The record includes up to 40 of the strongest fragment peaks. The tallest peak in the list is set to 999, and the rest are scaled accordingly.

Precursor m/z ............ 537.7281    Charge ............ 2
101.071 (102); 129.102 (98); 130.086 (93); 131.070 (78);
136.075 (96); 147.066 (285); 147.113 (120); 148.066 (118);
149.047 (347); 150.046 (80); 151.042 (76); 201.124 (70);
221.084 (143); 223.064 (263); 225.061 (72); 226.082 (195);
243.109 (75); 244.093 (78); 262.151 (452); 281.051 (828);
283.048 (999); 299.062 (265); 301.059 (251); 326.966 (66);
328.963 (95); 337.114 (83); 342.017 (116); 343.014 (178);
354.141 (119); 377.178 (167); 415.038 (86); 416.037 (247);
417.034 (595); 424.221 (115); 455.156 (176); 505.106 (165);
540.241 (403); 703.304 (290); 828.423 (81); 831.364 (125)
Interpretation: ENQYYDSR
P(correct): 99%
Competing matches: none
Elemental formula: C45H63N13O18 | Error: +0.2 ppm | Protein's organism: Drosophila melanogaster | Order not fixed by the main ion series: E1-N2, S7-R8
Explained peaks: Imm-Q 101.071 | Imm-Y 136.075 | b2-H2O 226.082 | b2 244.093 | y2 262.151 | b3-H2O 354.141 | y3 377.178 | y4 540.241 | y5 703.304 | y6 831.364

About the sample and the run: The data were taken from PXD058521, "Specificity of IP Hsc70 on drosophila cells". The sample was obtained from Drosophila melanogaster. For digestion, trypsin was used. MS/MS on Q Exactive HF, fragmentation by HCD.